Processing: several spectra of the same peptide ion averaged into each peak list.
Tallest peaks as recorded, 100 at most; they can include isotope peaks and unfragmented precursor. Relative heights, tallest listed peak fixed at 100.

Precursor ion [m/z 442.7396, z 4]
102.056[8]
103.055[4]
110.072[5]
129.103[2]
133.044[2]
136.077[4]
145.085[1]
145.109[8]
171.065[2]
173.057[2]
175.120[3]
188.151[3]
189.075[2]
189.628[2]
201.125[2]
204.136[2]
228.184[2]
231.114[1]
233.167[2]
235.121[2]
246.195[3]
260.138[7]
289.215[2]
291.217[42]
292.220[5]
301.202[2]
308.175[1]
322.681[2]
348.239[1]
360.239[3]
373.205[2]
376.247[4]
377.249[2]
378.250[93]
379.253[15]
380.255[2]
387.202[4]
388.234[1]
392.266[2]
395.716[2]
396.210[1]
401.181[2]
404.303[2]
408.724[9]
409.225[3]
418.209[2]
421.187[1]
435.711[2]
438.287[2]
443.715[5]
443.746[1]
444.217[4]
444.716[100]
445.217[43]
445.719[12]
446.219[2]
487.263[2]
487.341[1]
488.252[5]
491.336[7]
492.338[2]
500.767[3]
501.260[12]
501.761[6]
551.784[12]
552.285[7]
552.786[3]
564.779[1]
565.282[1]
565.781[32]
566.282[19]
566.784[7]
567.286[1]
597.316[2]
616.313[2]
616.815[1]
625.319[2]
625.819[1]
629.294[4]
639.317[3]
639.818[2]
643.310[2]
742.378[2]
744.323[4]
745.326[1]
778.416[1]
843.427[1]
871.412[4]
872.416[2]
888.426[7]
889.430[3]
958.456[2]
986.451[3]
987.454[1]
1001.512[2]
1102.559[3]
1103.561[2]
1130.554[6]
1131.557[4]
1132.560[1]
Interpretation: [iTRAQ4plex]-DIDREDIEFISK[iTRAQ4plex] 0.99
Mods: an iTRAQ 4-plex tag on the N-terminus and an iTRAQ 4-plex tag on K12
Formula: C72[13C]6H126N18[15N]2O26
Theoretical neutral mass: 1766.9294 Da
Matched intensity: 75%
Fragment assignments: y(1) = 291.22; y(2) = 378.25; y(2) 2+ = 189.63; y(3) = 491.34; b(1) = 260.14; b(3) = 488.25; b(4) 2+ = 322.68; b(5) 2+ = 387.20; b(6) = 888.43; b(6) 2+ = 444.72; b(7) = 1001.51; b(7) 2+ = 501.26; b(8) = 1130.55; b(8) 2+ = 565.78; b(9) 2+ = 639.32; y(2)-H2O = 360.24; b(6)-H2O 2+ = 435.71; a(8) = 1102.56; int. IS = 201.13; int. DRE = 401.18; E immonium = 102.06; tag ion = 145.11; y(1) M+1 = 292.22; y(2) M+1 = 379.25; y(2) M+2 = 380.26; b(6) 2+ M+1 = 445.22; b(6) 2+ M+2 = 445.72; b(6) 2+ M+3 = 446.22; y(3) M+1 = 492.34; b(7) 2+ M+1 = 501.76; b(8) 2+ M+1 = 566.28; b(8) 2+ M+2 = 566.78; b(8) 2+ M+3 = 567.29; b(9) 2+ M+1 = 639.82; b(6) M+1 = 889.43; a(8) M+1 = 1103.56; b(8) M+1 = 1131.56; b(8) M+2 = 1132.56

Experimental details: Species: Plasmodium falciparum. The fragmentation method was HCD.